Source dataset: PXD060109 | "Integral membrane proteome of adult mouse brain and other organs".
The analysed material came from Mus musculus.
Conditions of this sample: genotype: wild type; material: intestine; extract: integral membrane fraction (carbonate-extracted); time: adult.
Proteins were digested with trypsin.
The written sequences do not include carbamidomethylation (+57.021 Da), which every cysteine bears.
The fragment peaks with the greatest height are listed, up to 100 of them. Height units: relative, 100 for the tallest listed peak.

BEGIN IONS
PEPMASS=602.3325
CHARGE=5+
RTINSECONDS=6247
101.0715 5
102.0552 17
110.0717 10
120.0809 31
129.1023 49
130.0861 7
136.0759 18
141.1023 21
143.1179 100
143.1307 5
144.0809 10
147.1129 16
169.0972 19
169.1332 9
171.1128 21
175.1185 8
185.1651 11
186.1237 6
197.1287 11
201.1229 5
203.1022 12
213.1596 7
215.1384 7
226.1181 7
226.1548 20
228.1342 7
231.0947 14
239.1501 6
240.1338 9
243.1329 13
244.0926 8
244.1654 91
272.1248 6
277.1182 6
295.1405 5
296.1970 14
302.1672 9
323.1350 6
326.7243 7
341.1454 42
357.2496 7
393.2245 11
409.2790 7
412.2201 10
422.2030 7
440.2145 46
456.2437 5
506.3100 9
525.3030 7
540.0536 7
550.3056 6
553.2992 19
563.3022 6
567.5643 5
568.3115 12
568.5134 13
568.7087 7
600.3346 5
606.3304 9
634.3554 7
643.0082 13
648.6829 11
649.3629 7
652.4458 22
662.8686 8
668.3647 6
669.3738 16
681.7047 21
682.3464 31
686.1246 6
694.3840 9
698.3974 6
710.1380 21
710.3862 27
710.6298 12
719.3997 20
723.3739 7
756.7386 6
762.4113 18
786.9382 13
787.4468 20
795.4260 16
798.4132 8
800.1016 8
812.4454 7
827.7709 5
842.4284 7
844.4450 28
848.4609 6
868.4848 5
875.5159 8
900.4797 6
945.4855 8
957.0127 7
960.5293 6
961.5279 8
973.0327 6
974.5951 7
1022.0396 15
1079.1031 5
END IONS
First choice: GLPAGDVLELVQKPHEGPGEM[Oxidation]GKPVVIPK
Match confidence: fairly high
Calculated mass: 3006.6212 Da; Precursor mass error: +1.6 ppm; Intensity explained: 51%; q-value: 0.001; Protein: Polypeptide N-acetylgalactosaminyltransferase 1 (Galnt1, O08912); Order not shown by the fragments: G1-L2, P3-V7, Q12-K13, P14-E16, P18-K23, P24-V26
Peak annotations: y1 (147.1129); y2 (244.1654); y3 (357.2496); y6 (652.4458); y6^2 (326.7243); y12^2 (634.3554); y13^2 (662.8686); y16^2 (844.4450); y16^3 (563.3022); y18^3 (648.6829); y19^3 (681.7047); y20^3 (719.3997); y21^3 (762.4113); y22^3 (800.1016); y27^5 (568.3115); b2 (171.1128); y1-H2O (129.1023); y1-NH3 (130.0861); y2-H2O (226.1548); y16-CH4SO^2 (812.4454); a2 (143.1179); internal-PAG (226.1181); internal-AGD (244.0926); internal-GDV (272.1248); internal-PVV (296.1970); internal-PAGD (341.1454); internal-PVVI (409.2790); internal-PAGDV (440.2145); internal-PAGDVL (553.2992); immonium Q (101.0715); immonium E (102.0552); immonium H (110.0717); y27^5 isotope (568.5134); y27^5 2nd isotope (568.7087)